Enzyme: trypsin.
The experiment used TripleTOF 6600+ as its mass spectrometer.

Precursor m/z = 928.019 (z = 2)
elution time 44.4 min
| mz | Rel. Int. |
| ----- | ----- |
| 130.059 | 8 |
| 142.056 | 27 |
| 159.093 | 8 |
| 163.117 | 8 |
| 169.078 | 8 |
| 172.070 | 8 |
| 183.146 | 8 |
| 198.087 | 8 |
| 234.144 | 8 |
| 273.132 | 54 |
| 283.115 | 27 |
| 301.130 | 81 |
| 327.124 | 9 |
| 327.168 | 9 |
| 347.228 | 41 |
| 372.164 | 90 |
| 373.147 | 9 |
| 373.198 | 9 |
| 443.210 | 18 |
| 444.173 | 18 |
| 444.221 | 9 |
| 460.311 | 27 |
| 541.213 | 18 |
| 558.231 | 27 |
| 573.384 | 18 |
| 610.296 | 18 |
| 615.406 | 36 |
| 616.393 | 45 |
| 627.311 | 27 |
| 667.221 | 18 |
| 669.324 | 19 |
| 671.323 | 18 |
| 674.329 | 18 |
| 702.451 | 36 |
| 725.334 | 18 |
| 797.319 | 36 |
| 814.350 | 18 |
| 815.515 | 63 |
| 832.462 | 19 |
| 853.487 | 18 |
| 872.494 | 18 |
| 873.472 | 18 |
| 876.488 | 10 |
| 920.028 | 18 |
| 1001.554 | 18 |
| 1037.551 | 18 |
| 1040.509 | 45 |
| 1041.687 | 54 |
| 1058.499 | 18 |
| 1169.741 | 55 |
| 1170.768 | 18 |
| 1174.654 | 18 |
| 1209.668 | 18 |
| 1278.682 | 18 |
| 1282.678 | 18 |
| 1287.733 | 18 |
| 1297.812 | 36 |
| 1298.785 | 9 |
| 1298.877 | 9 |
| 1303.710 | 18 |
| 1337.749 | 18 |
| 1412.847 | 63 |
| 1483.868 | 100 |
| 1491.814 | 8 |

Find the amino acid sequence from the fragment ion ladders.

At charge 2+, a precursor m/z of 928.019 gives a neutral mass of 1854.023 Da.

y series, reading in from the C-terminus, initial value water plus a proton (19.018):
y2 234.144: +215.126 = possibly K + S (order not shown)
y3 347.228: +113.084 = L/I
y4 460.311: +113.083 = L/I
y6 702.451: +242.140 = possibly E + L/I, or K + N (order not shown)
y7 815.515: +113.064 = L/I
y9 1041.687: +226.172 = tentatively L/I + L/I
y10 1169.741: +128.054 = Q
y11 1297.812: +128.071 = Q
y12 1412.847: +115.035 = D
y13 1483.868: +71.021 = A
From the final y ion to the whole peptide (MH+): 371.16 = residues not identified by this step

The b ladder begins at 1.007 (a proton) and is read from the N-terminus:
b2 301.130: +300.123 = possibly H + Y, or N + W (order not shown)
b3 372.164: +71.034 = A
b4 443.210: +71.046 = A
b5 558.231: +115.021 = D
b7 814.350: +256.119 = tentatively Q + Q
b9 1040.509: +226.159 = tentatively L/I + L/I

These singly charged ions give only part of the sequence: [300.123]AADQQ[226.159]L[242.140]LL[215.126]. Mass does not tell L from I, so L stands for either.

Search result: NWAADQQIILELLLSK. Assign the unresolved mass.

Gap 300.123 -> NW (300.122)
Gap 226.159 -> II (226.168)
Gap 242.140 -> EL (242.127)
Gap 215.126 -> SK (215.127)
Total: 1854.025 Da calculated, 1854.023 Da from the precursor.

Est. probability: 0.99
Assigned peaks:
y2	234.144
y3	347.228
y4	460.311
y6	702.451
y7	815.515
y9	1041.687
y10	1169.741
y11	1297.812
y12	1412.847
y13	1483.868
b2	301.130
b3	372.164
b4	443.210
b5	558.231
b7	814.350
b9	1040.509
b2-H2O	283.115
b5-NH3	541.213
b7-NH3	797.319
b13-NH3	1491.814
a2	273.132
W immonium	159.093